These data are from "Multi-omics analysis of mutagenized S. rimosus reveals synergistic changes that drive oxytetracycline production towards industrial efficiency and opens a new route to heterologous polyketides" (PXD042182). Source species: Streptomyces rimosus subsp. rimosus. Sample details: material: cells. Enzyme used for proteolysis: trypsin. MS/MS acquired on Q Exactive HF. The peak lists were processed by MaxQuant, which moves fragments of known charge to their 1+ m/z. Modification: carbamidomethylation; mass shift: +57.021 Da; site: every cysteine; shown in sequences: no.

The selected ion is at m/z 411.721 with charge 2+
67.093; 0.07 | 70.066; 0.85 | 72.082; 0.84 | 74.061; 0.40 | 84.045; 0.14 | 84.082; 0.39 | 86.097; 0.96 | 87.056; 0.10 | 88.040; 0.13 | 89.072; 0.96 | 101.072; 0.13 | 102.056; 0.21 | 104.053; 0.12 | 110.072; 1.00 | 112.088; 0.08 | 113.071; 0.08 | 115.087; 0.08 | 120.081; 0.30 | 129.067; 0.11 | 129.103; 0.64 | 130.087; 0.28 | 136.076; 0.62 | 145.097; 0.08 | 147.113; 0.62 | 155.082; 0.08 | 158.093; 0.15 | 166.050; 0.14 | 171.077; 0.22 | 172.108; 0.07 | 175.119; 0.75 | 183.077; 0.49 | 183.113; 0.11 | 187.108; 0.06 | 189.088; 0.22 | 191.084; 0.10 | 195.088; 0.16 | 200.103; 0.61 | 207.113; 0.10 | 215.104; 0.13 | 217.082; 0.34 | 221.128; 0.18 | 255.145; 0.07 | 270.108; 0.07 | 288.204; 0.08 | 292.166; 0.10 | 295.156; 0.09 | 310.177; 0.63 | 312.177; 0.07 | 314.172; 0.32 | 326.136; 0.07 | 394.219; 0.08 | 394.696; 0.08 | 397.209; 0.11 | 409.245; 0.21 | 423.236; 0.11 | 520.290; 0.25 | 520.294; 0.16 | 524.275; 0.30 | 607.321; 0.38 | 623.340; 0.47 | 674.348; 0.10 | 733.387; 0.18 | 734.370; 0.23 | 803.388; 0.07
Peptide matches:
1) AQVDVYK 95%
Matched intensity: 43% | Bonds covered: 5 of 6 | Stretches of unproven order: A1-Q2
Assigned peaks:
72.082 V immonium
84.045 Q-17 immonium
84.082 K-17 immonium
88.040 D immonium
101.072 Q immonium
129.103 y1-18
130.087 y1-17
136.076 Y immonium
147.113 y1
172.108 a2
183.077 b2-17
200.103 b2
292.166 y2-18
310.177 y2
312.177 y5^2
314.172 int. VDV
409.245 y3
524.275 y4
623.340 y5
733.387 y6-18
734.370 y6-17